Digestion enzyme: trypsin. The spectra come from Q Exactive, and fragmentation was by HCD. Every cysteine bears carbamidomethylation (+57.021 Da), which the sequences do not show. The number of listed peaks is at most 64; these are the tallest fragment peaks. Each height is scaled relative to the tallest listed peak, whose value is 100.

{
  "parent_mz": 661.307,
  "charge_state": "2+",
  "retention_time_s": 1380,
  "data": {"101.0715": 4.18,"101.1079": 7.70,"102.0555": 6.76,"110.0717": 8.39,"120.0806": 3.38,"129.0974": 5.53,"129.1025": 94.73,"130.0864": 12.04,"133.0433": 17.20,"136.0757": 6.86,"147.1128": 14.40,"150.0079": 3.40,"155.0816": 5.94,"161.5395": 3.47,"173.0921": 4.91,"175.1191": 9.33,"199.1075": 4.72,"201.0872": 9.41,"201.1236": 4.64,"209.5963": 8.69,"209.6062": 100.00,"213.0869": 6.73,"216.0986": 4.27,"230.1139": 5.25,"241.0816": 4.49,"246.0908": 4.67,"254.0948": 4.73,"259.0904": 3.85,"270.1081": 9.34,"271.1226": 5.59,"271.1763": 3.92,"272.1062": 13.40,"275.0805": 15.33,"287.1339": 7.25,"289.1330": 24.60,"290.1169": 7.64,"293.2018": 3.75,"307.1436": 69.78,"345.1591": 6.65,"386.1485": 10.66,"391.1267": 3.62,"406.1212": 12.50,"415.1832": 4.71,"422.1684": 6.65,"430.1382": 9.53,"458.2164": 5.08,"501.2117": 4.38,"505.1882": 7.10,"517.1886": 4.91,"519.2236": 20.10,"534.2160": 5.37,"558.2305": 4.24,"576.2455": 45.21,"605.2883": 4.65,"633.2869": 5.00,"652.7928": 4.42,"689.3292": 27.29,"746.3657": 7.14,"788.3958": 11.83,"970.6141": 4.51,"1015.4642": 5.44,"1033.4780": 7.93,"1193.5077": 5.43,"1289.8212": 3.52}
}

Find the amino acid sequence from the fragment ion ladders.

Taking the precursor at m/z 661.307 with its charge of 2+, we get a neutral mass of 1320.599 Da.

The y ions, taken from the C-terminus, build up from water plus a proton (19.018):
y1 147.1128: +128.0950 = K
y2 307.1436: +160.0308 = C(+57.02)
y3 422.1684: +115.0248 = D
y4 519.2236: +97.0552 = P
y5 576.2455: +57.0219 = G
y6 689.3292: +113.0837 = L/I
y7 788.3958: +99.0666 = V
y9 1033.4780: +245.0822 = a mass that would fit M + N
y10 1193.5077: +160.0297 = C(+57.02)
What is left from the last y ion to MH+: 128.10 = K

b-ion ladder, read starting at the N-terminus, from a single proton (1.007):
b2 289.1330: +288.1257 = a mass that would fit C(+57.02) + K
b4 534.2160: +245.0830 = a mass that would fit M + N
b5 633.2869: +99.0709 = V
b6 746.3657: +113.0788 = L/I
b(n) 1015.4642: +269.0985 = an unread stretch
Delta mass, final b ion to full peptide (MH+ minus water): 288.13 = a mass that would fit C(+57.02) + K

That gives KC(245.0830 Da)VLGPDCK; these steps do not settle the rest. L = Leu or Ile.

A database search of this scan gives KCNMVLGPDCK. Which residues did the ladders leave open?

- NM: calculated 245.083, observed 245.0830
Its calculated mass is 1320.599 Da, and the precursor gives 1320.599.

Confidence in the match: 99%
Labelled peaks: 147.1128: y1 | 307.1436: y2 | 422.1684: y3 | 519.2236: y4 | 576.2455: y5 | 689.3292: y6 | 788.3958: y7 | 1033.4780: y9 | 1193.5077: y10 | 289.1330: b2 | 534.2160: b4 | 633.2869: b5 | 746.3657: b6 | 1015.4642: b9 | 129.1025: y1-18 | 130.0864: y1-17 | 290.1169: y2-17 | 501.2117: y4-18 | 558.2305: y5-18 | 271.1226: b2-18 | 272.1062: b2-17 | 386.1485: b3-17 | 517.1886: b4-17 | 101.1079: a1 | 605.2883: a5 | 652.7928: p-17^2 | 155.0816: int GP | 213.0869: int PD | 246.0908: int NM | 270.1081: int GPD | 275.0805: int CN | 345.1591: int NMV | 406.1212: int CNM | 430.1382: int GPDC | 505.1882: int CNMV | 133.0433: immonium C(cam)